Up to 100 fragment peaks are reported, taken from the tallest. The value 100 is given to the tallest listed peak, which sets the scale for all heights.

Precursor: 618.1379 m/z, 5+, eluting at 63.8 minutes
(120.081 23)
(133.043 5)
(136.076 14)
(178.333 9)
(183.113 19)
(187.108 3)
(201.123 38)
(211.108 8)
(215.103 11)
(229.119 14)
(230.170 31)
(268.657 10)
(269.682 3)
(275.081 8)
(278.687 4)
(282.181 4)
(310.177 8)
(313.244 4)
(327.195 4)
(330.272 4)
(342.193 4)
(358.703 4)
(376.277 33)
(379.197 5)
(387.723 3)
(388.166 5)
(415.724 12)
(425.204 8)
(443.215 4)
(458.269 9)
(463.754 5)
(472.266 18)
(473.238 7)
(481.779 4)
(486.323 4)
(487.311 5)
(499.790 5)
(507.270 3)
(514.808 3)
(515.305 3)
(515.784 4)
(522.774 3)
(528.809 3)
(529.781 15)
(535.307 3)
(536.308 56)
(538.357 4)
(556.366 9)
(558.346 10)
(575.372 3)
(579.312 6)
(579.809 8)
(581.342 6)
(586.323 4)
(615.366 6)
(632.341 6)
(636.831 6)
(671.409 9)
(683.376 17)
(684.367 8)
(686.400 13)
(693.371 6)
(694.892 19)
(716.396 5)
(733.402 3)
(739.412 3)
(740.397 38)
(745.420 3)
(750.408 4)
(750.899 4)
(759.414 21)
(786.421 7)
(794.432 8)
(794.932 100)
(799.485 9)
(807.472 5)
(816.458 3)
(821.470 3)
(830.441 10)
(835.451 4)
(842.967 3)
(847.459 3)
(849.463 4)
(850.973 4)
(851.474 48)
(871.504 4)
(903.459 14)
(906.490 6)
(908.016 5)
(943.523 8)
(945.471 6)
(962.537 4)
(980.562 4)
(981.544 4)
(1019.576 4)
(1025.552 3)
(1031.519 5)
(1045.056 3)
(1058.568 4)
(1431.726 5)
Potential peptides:
  EVVDPTK[+229.1629]C[+57.0215]NLLAEK[+229.1629]QYGFC[+57.0215]K[+229.1629], firm
Elemental formula: C129[13C]12H227N30[15N]3O39S2
Error: -0.6 ppm
Protein match: Alpha-2-HS-glycoprotein (AHSG, P12763)
Organism: Bos taurus
Order not shown by the fragments: E1-V2, V3-D4, P5-K7
Peak annotations:
120.081 immonium F
133.043 immonium C(cam)
136.076 immonium Y
187.108 int(VD-CO)
201.123 a2
211.108 b2-H2O
215.103 int(VD)
229.119 b2
230.170 whole tag
268.657 y2++
275.081 int(C[+57.0215]N)
310.177 b3-H2O
342.193 y3++
376.277 y1
388.166 int(C[+57.0215]NL)
425.204 b4-H2O
443.215 b4
486.323 int(K[+229.1629]Q)
487.311 int(EK[+229.1629])
499.790 b7++
536.308 y2
538.357 int(PTK[+229.1629]-H2O)
556.366 int(PTK[+229.1629])
558.346 int(AEK[+229.1629])
579.809 b8++
615.366 int(EK[+229.1629]Q)
632.341 int(K[+229.1629]C[+57.0215]N)
636.831 b9++
683.376 y3
684.367 b10-H2O++
686.400 int(AEK[+229.1629]Q)
693.371 b10++
694.892 y7++
716.396 int(PTK[+229.1629]C[+57.0215])
740.397 y4
745.420 int(K[+229.1629]C[+57.0215]NL)
750.408 y8-H2O++
750.899 y8-NH3++
759.414 y8++
786.421 y9-NH3++
794.932 y9++
830.441 int(PTK[+229.1629]C[+57.0215]N)
842.967 y10-NH3++
851.474 y10++
903.459 y5
908.016 y11++
943.523 int(PTK[+229.1629]C[+57.0215]NL)
980.562 b7-H2O
981.544 b7-NH3
1019.576 b14-H2O++
1031.519 y6
1045.056 y13++

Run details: The sample originates from Homo sapiens. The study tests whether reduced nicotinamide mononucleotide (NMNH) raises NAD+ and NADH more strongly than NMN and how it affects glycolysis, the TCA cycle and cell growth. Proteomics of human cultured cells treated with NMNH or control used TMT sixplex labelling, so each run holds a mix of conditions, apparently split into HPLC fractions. Sample conditions: material: cultured cells. Proteins were subjected to digestion with trypsin. MS instrument: Orbitrap Fusion Lumos | fragmentation: HCD.